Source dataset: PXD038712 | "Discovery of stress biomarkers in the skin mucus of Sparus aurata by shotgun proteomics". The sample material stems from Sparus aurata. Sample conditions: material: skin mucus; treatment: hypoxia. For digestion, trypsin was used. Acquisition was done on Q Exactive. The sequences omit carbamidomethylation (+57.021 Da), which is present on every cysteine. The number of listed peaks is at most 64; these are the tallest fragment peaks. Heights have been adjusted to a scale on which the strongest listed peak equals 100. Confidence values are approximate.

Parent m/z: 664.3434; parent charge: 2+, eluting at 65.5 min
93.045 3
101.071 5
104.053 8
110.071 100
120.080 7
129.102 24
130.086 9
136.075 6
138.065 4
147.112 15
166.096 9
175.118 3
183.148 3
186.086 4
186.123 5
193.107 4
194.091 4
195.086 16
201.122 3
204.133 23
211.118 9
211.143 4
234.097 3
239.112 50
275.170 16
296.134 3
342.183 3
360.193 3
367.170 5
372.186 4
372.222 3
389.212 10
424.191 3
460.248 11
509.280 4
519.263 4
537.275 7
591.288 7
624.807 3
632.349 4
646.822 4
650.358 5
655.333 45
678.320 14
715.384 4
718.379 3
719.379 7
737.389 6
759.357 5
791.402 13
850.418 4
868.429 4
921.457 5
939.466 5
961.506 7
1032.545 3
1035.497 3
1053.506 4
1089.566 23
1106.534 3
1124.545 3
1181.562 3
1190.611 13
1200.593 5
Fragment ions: 104.05: Imm-M | 110.07: Imm-H | 129.10: y1-H2O | 130.09: y1-NH3 | 147.11: y1 | 186.09: int AN | 186.12: y2-H2O | 201.12: int LS | 204.13: y2 | 211.12: a2 | 239.11: b2 | 275.17: y3 | 296.13: b3 | 360.19: b8-H2O^2+ | 367.17: b4 | 372.19: y4-NH3 | 389.21: y4 | 424.19: b5 | 460.25: y5 | 509.28: a6 | 519.26: b6-H2O | 537.28: b6 | 591.29: y6 | 632.35: b7-H2O | 650.36: b7 | 655.33: precursor-H2O^2+ | 678.32: y7 | 719.38: b8-H2O | 737.39: b8 | 791.40: y8 | 850.42: b9-H2O | 868.43: b9 | 921.46: b10-H2O | 939.47: b10 | 961.51: y10 | 1032.55: y11 | 1035.50: b11-H2O | 1053.51: b11 | 1089.57: y12 | 1106.53: b12-H2O | 1124.55: b12 | 1181.56: b13 | 1190.61: y13
Putative IDs: {"HTGAGILSMANAGK": 0.99}
Formula: C55H94N18O18S; Mass error: +0.6 ppm; Taxon: Sparus aurata